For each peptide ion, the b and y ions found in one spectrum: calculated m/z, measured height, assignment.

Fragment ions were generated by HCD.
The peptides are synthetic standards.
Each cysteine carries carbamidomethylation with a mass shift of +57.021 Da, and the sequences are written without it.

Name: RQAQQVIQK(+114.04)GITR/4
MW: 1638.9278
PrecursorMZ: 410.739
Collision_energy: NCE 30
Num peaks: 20
175.119 19 y1
178.606 2 b3^2
242.635 17 b4^2
276.167 36 y2
285.167 52 b2
306.664 11 b5^2
344.709 11 y5^2
356.204 64 b3
389.251 16 y3
408.738 16 y6^2
446.272 100 y4
465.280 31 y7^2
484.263 74 b4
514.814 3 y8^2
612.321 48 b5
688.410 65 y5
711.390 15 b6
816.469 59 y6
824.474 4 b7
929.553 16 y7

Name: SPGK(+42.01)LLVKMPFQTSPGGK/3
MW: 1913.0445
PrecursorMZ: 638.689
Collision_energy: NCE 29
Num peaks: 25
147.113 17 y1
185.092 19 b2
242.114 6 b3
261.156 31 y3
358.208 41 y4
412.219 32 b4
445.241 14 y5
459.738 51 y9^2
498.799 4 b9^2
546.288 23 y6
589.305 22 y11^2
638.387 20 b6
638.840 59 y12^2
674.347 25 y7
695.382 27 y13^2
737.456 26 b7
751.924 49 y14^2
821.415 24 y8
827.455 3 b15^2
836.976 11 y15^2
865.487 41 y16^2
918.468 100 y9
996.591 14 b9
1049.508 21 y10
1177.603 11 y11

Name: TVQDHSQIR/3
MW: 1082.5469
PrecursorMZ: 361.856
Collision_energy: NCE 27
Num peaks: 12
175.119 30 y1
201.123 35 b2
288.203 16 y2
320.680 70 y5^2
378.193 35 y6^2
416.262 24 y3
442.223 51 y7^2
491.757 62 y8^2
503.294 100 y4
640.353 62 y5
755.379 41 y6
883.438 5 y7

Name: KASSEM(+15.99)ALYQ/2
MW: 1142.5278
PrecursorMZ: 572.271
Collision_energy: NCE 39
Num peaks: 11
147.076 100 y1
200.139 4 b2
287.171 7 b3
310.140 33 y2
325.644 27 b6^2
361.163 7 b7^2
503.246 14 b5
650.281 24 b6
721.319 67 b7
834.403 32 b8
997.466 5 b9